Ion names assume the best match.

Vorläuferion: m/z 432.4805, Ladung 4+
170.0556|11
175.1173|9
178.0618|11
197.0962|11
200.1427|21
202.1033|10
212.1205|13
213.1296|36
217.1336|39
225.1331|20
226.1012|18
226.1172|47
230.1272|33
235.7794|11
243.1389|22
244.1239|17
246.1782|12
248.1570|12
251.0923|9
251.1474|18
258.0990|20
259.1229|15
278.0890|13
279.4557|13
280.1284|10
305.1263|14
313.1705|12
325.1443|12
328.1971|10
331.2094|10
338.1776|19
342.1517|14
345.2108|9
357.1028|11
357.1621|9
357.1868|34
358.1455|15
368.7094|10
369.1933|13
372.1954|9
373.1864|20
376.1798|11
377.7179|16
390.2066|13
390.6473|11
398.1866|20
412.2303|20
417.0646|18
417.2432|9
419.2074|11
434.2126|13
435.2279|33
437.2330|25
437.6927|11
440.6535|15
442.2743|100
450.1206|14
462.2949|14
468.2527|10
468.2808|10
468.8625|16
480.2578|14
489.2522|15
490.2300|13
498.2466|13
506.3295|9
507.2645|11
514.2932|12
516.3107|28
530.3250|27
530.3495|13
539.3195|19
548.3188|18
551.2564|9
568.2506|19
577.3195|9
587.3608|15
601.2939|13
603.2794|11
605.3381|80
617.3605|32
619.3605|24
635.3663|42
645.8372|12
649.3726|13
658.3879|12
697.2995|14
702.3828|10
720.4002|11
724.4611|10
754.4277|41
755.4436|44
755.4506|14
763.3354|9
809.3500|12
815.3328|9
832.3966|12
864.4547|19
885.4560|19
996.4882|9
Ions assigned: y1 +R = 175.12 | y3 +EL = 417.24 | y4 +V = 516.31 | y5 +T = 617.36 | y6 +H = 754.43 | y6++ = 377.72 | y7 +M = 885.46 | y8++ +Q = 507.26 | b3 +KNN = 357.19 | y6-H2O++ = 368.71 | y6-NH3++ = 369.19 | y8-NH3 = 996.49 | b2-H2O = 225.13 | b2-NH3 = 226.12
Peptide candidates:
1) KNNIPFQMHTVELR (secure, 99%)
Modifications: none; Precursor mass error: -3.2 ppm; Matched intensity: 17%; Bonds covered: 8 of 13; Source protein: Glutathione S-transferase theta-1 (Gstt1, Q01579); Measured neutral mass: 1725.893 Da; Residues whose order the peaks leave open: K1-N3, I4-F6, E12-L13

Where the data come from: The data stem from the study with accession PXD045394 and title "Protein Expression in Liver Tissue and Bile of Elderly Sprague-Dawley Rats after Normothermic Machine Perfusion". In terms of species, the sample is from Rattus norvegicus. The study asks how donor age affects liver graft quality during normothermic ex vivo machine perfusion. Livers from 3- and 12-month-old rats were either perfused for 6 hours at 37 °C or kept in static cold storage as reference (6 per group). Liver tissue and bile after perfusion were analysed by label-free proteomics. Sample conditions: strain: Sprague-Dawley; material: liver tissue. Protein cleavage by trypsin. Acquisition was done on impact II.